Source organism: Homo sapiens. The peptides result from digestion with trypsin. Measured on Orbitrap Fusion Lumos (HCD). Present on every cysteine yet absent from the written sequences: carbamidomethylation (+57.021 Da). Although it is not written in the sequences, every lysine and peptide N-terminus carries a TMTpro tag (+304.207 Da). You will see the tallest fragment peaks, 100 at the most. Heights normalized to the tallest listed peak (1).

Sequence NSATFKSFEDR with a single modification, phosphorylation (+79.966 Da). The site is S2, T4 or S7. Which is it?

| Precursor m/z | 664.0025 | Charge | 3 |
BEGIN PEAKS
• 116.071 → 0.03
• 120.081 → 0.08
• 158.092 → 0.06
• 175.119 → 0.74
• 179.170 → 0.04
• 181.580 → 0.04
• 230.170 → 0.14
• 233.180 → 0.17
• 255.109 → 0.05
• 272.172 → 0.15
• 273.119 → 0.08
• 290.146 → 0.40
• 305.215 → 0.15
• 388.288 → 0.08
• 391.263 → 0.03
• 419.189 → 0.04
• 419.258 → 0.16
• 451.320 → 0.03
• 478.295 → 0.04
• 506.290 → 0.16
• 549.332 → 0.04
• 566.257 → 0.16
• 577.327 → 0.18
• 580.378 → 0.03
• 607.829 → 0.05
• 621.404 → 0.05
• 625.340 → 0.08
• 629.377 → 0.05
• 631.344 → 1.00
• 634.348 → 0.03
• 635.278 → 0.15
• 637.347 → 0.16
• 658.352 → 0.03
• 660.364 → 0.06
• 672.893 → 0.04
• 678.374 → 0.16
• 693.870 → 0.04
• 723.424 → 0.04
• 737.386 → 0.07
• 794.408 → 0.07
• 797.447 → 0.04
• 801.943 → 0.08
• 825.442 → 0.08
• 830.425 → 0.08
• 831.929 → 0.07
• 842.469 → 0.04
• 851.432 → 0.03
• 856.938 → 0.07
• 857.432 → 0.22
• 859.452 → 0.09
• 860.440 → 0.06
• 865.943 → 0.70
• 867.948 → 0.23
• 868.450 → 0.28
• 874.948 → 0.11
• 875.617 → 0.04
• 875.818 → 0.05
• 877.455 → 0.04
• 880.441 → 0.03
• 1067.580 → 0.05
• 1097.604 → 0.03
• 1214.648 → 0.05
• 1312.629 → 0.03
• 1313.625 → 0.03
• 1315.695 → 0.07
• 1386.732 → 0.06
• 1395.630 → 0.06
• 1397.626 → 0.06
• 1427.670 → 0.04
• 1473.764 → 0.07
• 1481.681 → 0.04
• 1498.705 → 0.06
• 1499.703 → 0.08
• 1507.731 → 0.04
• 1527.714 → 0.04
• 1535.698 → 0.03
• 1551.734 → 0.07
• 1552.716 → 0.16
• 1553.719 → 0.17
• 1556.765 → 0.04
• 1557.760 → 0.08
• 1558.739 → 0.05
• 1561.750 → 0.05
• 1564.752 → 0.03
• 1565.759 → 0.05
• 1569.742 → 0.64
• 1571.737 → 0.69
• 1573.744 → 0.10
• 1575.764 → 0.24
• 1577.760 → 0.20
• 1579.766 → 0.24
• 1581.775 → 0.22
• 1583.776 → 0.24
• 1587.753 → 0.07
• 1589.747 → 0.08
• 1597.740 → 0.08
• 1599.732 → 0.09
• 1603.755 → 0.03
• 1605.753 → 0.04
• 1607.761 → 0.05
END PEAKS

The modification is placed on S7, which gives NSATFKS(+79.97)FEDR. What is seen for b6²⁺ at 629.377, b4 at 678.374 and b5 at 825.442 fits S7 and does not fit T4. Evidence: b2 at 506.290, b3 at 577.327 and b4 at 678.374. Fits S7. Does not fit S2.

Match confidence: 0.99
Assignments:
175.119	y1
290.146	y2
419.189	y3
566.257	y4
1312.629	y7
1571.737	y10
419.258	b1
506.290	b2
577.327	b3
678.374	b4
825.442	b5
629.377	b6²⁺
158.092	y1-NH3
273.119	y2-NH3
635.278	y5-H3PO4
1067.580	y6-H3PO4
1214.648	y7-H3PO4
607.829	y7-H3PO4²⁺
1315.695	y8-H3PO4
658.352	y8-H3PO4²⁺
1386.732	y9-H3PO4
693.870	y9-H3PO4²⁺
1473.764	y10-H3PO4
1553.719	y10-H2O
737.386	y10-H3PO4²⁺
660.364	b4-H2O
801.943	b9-H3PO4²⁺
859.452	b10-H3PO4²⁺
391.263	a1
478.295	a2
549.332	a3
797.447	a5
631.344	prec-H3PO4³⁺
580.378	internal-FK
120.081	F immonium
305.215	intact tag
1313.625	y7 M+1